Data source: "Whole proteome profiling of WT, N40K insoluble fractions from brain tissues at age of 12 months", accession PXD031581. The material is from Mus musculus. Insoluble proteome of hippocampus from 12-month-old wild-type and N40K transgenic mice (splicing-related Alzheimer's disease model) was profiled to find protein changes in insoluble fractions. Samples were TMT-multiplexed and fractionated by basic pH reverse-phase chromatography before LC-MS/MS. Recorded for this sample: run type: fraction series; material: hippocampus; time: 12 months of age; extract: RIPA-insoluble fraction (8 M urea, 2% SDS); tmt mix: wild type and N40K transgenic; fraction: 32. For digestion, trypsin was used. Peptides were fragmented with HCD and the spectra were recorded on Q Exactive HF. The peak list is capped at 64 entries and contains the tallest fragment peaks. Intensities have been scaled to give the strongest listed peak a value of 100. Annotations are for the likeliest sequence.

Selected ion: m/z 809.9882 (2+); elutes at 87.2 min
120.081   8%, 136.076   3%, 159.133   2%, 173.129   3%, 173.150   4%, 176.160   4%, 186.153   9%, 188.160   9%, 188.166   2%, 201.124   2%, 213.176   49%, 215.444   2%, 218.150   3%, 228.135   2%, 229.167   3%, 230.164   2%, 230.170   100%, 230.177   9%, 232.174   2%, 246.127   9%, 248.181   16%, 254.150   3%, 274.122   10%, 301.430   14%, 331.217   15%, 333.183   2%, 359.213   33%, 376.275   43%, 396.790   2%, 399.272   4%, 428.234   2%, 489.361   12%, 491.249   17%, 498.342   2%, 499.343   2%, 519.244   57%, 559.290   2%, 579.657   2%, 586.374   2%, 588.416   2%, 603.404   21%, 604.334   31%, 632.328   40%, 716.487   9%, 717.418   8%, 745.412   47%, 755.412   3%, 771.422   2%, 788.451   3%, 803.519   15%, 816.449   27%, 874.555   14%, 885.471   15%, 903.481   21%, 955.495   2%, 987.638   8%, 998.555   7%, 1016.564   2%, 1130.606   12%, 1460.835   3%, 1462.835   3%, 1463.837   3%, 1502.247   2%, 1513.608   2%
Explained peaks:
mz,ion
230.170,intact tag
519.244,b2
745.412,b4
376.275,y1
632.328,b3
359.213,b1
604.334,a3
816.449,b5
903.481,b6
603.404,y3
491.249,a2
331.217,a1
803.519,y5
885.471,b6-H2O
874.555,y6
1130.606,b8
489.361,y2
274.122,int C[Carbamidomethyl]I
716.487,y4
246.127,int C[Carbamidomethyl]I-CO
987.638,y7
717.418,a4
998.555,b7-H2O
788.451,a5
173.129,int SL-CO
228.135,int LN
586.374,y3-NH3
1016.564,b7
201.124,int SL
Leading candidate: [TMT6plex]-EC[Carbamidomethyl]ILASLNIK[TMT6plex]
Probability: 99%
Modified residues: a TMT 6/10/11-plex tag on the N-terminus, carbamidomethylation on C2 and a TMT 6/10/11-plex tag on K10; Chemical formula: C66[13C]8H129N15[15N]2O20S; Calculated monoisotopic mass: 1617.9530 Da; Intensity explained: 76%; Bond coverage: 9 of 9; Species: Mus musculus; Order not shown by the fragments: none